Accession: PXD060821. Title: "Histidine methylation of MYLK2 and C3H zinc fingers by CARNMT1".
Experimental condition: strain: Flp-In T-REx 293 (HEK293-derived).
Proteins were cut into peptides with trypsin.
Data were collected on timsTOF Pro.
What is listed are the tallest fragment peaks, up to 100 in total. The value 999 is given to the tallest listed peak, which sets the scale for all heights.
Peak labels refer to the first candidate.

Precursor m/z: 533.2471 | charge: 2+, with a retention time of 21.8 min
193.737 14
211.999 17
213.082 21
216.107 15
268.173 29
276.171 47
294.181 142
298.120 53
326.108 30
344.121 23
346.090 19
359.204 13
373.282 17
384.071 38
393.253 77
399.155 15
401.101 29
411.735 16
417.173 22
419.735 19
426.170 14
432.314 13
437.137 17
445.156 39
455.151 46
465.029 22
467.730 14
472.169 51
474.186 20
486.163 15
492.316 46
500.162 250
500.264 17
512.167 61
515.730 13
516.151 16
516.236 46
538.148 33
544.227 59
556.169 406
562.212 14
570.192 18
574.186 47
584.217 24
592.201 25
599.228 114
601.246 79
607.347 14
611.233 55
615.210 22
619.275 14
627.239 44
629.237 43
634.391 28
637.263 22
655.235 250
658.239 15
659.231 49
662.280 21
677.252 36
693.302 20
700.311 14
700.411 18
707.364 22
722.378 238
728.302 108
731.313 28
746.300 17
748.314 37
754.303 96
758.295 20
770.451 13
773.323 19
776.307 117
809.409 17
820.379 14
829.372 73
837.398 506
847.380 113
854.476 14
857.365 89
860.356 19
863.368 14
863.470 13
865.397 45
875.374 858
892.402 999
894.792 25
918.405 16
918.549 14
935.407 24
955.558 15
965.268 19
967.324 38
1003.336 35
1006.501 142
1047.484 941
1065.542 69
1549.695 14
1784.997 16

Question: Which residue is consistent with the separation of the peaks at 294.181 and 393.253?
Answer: Observed difference: 99.072. Matching residue: valine (V). Residue mass: 99.068.

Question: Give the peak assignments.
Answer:
294.181  y2 +FK
393.253  y3 +V
492.316  y4 +V
607.347  y5 +D
722.378  y6 +D
837.398  y7 +D
344.121  b2 +[Acetyl]-WD
574.186  b4 +DD
276.171  y2-H2O
820.379  y7-NH3
326.108  b2-H2O
556.169  b4-H2O
655.235  b5-H2O
754.303  b6-H2O
346.090  int DDD
445.156  int DDDV

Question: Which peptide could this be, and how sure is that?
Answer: [Acetyl]-WDDDVVFK, very likely, 90%

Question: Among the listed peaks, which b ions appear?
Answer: b2 and b4.

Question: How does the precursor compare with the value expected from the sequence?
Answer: From the calculated m/z, 533.2480, an error of -1.7 ppm follows.